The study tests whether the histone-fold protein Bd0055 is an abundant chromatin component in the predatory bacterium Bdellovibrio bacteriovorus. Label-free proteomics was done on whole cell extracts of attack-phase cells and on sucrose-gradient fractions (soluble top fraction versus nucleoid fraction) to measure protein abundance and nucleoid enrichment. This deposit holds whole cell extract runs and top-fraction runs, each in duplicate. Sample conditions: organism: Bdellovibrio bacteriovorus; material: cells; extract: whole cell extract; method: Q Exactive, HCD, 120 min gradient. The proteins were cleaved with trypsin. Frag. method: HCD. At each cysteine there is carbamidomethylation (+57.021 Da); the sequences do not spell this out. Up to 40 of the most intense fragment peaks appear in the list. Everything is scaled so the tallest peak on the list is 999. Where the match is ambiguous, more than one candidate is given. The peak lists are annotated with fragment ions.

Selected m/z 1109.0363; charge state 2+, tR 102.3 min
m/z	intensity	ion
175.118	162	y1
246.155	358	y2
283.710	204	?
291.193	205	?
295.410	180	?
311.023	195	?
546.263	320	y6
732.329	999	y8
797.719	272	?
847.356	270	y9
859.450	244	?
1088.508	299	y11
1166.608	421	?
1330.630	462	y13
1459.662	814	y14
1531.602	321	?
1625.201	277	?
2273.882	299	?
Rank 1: ISQTQSLEIELQDGEGGADAR - probable, 90%
Modifications: none; Molecular formula: C90H149N27O38; Calculated mass: 2216.0557 Da; Matched intensity: 58%; Cleavages seen: 8 of 20; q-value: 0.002; Precursor neutral mass: 2216.058 Da